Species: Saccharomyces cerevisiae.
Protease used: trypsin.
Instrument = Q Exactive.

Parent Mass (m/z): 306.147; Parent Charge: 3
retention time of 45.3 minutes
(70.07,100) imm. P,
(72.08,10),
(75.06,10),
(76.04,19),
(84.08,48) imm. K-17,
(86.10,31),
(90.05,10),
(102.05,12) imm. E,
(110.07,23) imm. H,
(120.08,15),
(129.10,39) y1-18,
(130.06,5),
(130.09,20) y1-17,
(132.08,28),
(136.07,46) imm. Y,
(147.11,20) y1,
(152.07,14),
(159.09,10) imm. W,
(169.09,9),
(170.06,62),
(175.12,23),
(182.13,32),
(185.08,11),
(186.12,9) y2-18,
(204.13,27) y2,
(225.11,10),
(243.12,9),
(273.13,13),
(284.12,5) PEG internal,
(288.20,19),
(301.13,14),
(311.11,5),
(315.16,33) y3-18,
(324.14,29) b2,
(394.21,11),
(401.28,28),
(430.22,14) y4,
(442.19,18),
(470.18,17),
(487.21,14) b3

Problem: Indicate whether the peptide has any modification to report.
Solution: The answer is no.

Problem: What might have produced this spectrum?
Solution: WHYPEGK [good, 95%]

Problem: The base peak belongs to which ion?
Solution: Peak at m/z 70.07, assigned imm. P: the immonium ion of proline.

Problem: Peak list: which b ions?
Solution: b2 and b3.

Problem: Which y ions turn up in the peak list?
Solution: y1, y2 and y4.

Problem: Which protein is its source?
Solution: Lanosterol 14-alpha demethylase CYP51 (ERG11, P10614), residues 493 to 499.